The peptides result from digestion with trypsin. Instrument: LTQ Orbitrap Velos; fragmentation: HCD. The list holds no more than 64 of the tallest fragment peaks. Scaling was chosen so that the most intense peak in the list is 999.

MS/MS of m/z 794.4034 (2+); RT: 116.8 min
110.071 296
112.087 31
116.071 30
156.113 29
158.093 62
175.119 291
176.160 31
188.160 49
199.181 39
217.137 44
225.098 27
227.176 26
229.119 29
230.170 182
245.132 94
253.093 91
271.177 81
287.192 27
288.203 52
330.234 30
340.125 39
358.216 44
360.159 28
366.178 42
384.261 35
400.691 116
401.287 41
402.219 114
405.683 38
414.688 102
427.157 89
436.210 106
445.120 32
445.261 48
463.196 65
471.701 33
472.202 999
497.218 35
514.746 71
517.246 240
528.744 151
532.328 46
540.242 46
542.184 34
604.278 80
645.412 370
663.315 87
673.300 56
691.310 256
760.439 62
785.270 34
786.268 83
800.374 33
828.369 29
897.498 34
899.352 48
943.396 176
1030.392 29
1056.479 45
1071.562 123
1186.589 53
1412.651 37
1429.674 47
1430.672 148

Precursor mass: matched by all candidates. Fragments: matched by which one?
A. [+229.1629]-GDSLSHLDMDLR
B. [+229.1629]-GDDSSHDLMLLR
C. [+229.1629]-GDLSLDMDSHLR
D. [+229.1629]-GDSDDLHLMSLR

The answer is [+229.1629]-GDDSSHDLMLLR, option B.

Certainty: almost certain
Fragment matches: 110.07 is H immonium, 112.09 is R-NH3 immonium, 158.09 is y(1)-NH3, 175.12 is y(1), 199.18 is internal LL-CO, 217.14 is internal LM-CO, 225.10 is internal SH, 227.18 is internal LL, 229.12 is internal DL, 230.17 is intact tag, 245.13 is internal LM, 253.09 is internal HD, 271.18 is y(2)-NH3, 287.19 is b(1), 288.20 is y(2), 340.13 is internal SHD, 358.22 is internal LML, 360.16 is internal DLM, 366.18 is internal HDL, 384.26 is y(3)-NH3, 401.29 is y(3), 402.22 is b(2), 405.68 is b(6)-H2O++, 414.69 is b(6)++, 427.16 is internal DSSH, 463.20 is b(7)-H2O++, 472.20 is b(7)++, 497.22 is internal HDLM, 517.25 is b(3), 528.74 is b(8)++, 532.33 is y(4), 604.28 is b(4), 645.41 is y(5), 663.32 is a(5), 673.30 is b(5)-H2O, 691.31 is b(5), 760.44 is y(6), 800.37 is a(6), 828.37 is b(6), 897.50 is y(7), 943.40 is b(7), 1056.48 is b(8), 1071.56 is y(9), 1186.59 is y(10)